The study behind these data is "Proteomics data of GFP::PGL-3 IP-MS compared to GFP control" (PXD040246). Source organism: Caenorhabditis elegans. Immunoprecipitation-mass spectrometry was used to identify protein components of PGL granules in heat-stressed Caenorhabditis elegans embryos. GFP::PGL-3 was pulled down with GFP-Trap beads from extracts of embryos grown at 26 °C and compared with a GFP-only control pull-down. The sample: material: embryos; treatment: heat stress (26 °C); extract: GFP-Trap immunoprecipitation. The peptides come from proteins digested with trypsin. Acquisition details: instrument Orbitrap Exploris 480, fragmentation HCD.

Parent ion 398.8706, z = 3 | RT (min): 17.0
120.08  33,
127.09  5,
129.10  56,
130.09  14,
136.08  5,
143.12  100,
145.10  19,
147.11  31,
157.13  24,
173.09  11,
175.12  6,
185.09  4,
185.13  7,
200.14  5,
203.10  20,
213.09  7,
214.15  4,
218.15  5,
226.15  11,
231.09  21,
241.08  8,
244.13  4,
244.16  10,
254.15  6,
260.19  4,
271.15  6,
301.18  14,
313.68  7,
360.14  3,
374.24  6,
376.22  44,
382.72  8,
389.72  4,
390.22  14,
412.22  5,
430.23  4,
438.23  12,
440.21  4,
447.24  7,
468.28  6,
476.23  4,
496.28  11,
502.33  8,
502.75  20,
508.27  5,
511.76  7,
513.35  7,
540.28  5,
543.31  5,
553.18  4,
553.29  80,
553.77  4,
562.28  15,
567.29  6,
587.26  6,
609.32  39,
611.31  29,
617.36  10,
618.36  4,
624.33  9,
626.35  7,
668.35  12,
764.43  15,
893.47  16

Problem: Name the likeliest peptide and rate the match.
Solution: ATEEFDKNLK - 99%

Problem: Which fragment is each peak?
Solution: {"imm F": 120.08, "y1-H2O": 129.10, "y1-NH3": 130.09, "a2": 145.10, "y1": 147.11, "b2": 173.09, "y2": 260.19, "int. TEE": 360.14, "y3": 374.24, "y6++": 382.72, "y7-H2O++": 438.23, "y7++": 447.24, "y4": 502.33, "y8-H2O++": 502.75, "y8++": 511.76, "y9-NH3++": 553.77, "y9++": 562.28, "y5": 617.36, "y6": 764.43, "y7": 893.47}

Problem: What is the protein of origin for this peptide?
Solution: MATH domain-containing protein (pqn-87, G2HK03), residues 950 to 959.